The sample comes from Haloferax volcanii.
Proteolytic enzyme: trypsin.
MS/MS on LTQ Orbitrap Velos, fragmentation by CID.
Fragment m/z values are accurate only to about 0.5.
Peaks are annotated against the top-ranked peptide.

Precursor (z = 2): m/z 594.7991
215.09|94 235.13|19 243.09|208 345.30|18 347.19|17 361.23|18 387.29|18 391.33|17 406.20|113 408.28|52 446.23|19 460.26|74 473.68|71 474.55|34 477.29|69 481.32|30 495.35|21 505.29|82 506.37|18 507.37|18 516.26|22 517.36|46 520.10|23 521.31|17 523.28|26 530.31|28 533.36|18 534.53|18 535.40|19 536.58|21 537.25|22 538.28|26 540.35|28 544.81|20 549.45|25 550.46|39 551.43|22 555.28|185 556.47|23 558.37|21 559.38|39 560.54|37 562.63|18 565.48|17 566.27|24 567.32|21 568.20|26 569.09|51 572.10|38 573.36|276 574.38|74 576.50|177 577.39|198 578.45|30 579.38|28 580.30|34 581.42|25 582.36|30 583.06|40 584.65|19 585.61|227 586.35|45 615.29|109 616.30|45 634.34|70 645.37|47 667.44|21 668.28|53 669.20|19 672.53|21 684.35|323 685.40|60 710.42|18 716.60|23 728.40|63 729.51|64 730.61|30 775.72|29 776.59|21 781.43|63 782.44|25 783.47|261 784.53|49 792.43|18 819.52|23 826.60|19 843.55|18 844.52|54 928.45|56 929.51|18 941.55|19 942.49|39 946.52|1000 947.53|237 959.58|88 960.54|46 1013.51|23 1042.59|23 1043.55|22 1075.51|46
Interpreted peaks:
408.28 y3 +FNK
555.28 y4 +F
684.35 y5 +E
783.47 y6 +V
946.52 y7 +Y
1075.51 y8 +E
243.09 b2 +LE
406.20 b3 +Y
505.29 b4 +V
634.34 b5 +E
781.43 b6 +F
1042.59 b8 +FN
215.09 a2
477.29 a4
585.61 parent-H2O²⁺
506.37 b4 isotope
556.47 y4 isotope
685.40 y5 isotope
782.44 b6 isotope
784.53 y6 isotope
947.53 y7 isotope
ID: LEYVEFFNK, 99%
Mods: none
Theoretical neutral mass: 1187.5863 Da
Mass error: -2.2 ppm
Matched intensity: 51%